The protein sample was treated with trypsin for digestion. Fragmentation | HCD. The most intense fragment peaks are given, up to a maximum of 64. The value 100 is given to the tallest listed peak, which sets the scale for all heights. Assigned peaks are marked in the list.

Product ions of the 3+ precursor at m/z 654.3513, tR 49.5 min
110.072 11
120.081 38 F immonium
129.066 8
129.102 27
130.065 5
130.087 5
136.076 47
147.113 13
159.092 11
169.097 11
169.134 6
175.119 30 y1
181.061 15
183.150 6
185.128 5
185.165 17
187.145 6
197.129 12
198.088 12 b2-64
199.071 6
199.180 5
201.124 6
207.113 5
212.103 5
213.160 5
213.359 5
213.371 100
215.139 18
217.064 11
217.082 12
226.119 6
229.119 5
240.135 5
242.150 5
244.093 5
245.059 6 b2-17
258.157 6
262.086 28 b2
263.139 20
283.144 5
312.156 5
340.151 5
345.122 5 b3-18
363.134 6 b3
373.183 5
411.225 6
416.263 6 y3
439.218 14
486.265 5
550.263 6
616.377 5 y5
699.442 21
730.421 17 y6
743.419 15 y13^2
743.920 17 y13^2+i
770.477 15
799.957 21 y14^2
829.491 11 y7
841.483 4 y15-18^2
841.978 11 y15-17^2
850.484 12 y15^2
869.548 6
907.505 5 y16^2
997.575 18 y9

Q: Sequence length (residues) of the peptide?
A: Its length is 17 residues.

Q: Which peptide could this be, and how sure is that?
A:
#1 M[Oxidation]NTLANRFPAVNSLIQR - 99%

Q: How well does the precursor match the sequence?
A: Error in ppm: +0.4 (calculated m/z 654.3510).